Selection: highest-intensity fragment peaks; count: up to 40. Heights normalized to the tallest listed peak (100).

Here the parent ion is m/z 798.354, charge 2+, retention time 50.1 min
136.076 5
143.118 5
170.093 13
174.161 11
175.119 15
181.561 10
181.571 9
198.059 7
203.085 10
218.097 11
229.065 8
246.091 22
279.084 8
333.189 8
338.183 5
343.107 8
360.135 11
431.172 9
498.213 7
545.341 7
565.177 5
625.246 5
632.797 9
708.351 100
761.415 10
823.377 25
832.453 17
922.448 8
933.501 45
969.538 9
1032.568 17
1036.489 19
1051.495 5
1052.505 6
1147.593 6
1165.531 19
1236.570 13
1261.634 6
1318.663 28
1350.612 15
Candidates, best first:
* NMNAENVDPLC[Carbamidomethyl]YR (99%)
Modifications: carbamidomethylation on C11
Molecular formula: C65H102N20O23S2
Calculated mass: 1594.6868 Da
Explained intensity: 54%
Bond coverage: 10 of 12
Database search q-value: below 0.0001
Taxon: Saccharomyces cerevisiae
Order not fixed by the main ion series: N1-M2, P9-L10
Assignments:
175.12: y1 +R
338.18: y2 +Y
498.21: y3 +C[Carbamidomethyl]
708.35: y5 +PL
823.38: y6 +D
922.45: y7 +V
1036.49: y8 +N
1165.53: y9 +E
1236.57: y10 +A
1350.61: y11 +N
246.09: b2 +NM
360.14: b3 +N
431.17: b4 +A
229.07: b2-NH3
343.11: b3-NH3
218.10: a2
136.08: Imm-Y

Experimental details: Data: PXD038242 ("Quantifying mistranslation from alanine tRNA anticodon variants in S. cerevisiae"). Species of origin: Saccharomyces cerevisiae. The study measures how much alanine is wrongly incorporated into yeast proteins when cells express one of 57 alanine tRNAs with altered anticodons. Each strain carries a single-copy plasmid with one tRNA variant under doxycycline induction, and the proteome is analysed by LC-MS/MS to detect substitutions of the codon-specified amino acid by alanine. Sample details: material: cells; medium: medium lacking leucine and uracil. The digestion used trypsin. Fragmentation by HCD; spectra measured on Orbitrap Eclipse.